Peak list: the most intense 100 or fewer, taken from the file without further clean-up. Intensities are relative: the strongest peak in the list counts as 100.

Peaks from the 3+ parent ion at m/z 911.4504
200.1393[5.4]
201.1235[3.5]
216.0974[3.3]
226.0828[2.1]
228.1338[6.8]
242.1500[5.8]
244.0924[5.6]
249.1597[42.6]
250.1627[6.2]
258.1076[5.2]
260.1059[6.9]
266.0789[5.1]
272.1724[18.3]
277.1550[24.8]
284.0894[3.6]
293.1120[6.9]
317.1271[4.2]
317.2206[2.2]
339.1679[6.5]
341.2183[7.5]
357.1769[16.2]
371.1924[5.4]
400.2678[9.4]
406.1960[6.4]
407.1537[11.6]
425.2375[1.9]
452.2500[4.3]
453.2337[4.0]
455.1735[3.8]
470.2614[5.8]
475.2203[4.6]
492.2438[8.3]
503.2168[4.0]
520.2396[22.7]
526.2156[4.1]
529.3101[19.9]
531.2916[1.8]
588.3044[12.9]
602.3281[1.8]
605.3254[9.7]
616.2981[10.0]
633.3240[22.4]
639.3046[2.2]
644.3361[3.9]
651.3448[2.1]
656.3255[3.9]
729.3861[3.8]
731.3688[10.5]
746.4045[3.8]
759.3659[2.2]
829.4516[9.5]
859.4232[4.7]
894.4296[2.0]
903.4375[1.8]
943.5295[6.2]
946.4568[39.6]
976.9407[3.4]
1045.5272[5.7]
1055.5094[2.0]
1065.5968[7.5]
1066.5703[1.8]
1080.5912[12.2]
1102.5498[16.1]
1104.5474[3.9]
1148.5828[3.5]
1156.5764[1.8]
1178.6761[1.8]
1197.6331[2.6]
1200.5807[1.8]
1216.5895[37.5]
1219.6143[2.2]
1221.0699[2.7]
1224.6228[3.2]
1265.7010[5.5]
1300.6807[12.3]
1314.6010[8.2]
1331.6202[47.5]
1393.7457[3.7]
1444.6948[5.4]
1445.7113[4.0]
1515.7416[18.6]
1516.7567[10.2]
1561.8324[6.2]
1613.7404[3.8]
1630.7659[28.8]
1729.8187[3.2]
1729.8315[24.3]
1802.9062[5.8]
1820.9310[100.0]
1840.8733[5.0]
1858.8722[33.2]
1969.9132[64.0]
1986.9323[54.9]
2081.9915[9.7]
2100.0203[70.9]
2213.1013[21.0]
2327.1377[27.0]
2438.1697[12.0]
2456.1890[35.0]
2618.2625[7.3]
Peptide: IYENLIQEVDAIDNGVSQSDEKPR [almost certain]
PTMs: none
Formula: C116H186N32O44
Theoretical neutral mass: 2731.3301 Da
Matched intensity: 73%
Neutral mass: 2731.329 Da
Marked peaks: {"200.1393": "int. NL-28", "216.0974": "int. SQ", "226.0828": "int. EN-18", "228.1338": "int. NL", "242.1500": "int. IQ", "244.0924": "int. EN", "249.1597": "a2", "250.1627": "a2 M+1", "258.1076": "int. QE", "272.1724": "y2", "277.1550": "b2", "293.1120": "int. YE", "339.1679": "int. ENL-18", "341.2183": "int. NLI", "357.1769": "int. ENL", "371.1924": "int. IQE", "400.2678": "y3", "406.1960": "b3", "407.1537": "int. YEN", "470.2614": "int. ENLI", "492.2438": "a4", "503.2168": "b4-17", "520.2396": "b4", "529.3101": "y4", "605.3254": "a5", "616.2981": "b5-17", "633.3240": "b5", "644.3361": "y5", "729.3861": "b6-17", "731.3688": "y6", "746.4045": "b6", "859.4232": "y7", "946.4568": "y8", "1045.5272": "y9", "1102.5498": "y10", "1200.5807": "b10-17", "1216.5895": "y11", "1314.6010": "y12-17", "1331.6202": "y12", "1444.6948": "y13", "1515.7416": "y14", "1516.7567": "y14 M+1", "1729.8315": "y16", "1840.8733": "y17-18", "1858.8722": "y17", "1969.9132": "y18-17", "1986.9323": "y18", "2081.9915": "y19-18", "2100.0203": "y19", "2213.1013": "y20", "2327.1377": "y21", "2438.1697": "y22-18", "2456.1890": "y22"}

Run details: The biological source of the sample is Nematostella vectensis. The proteins had been digested by trypsin. MS instrument: Q Exactive. These are deconvoluted peaks, so an ion of higher charge, the precursor included, can appear at its 1+ m/z.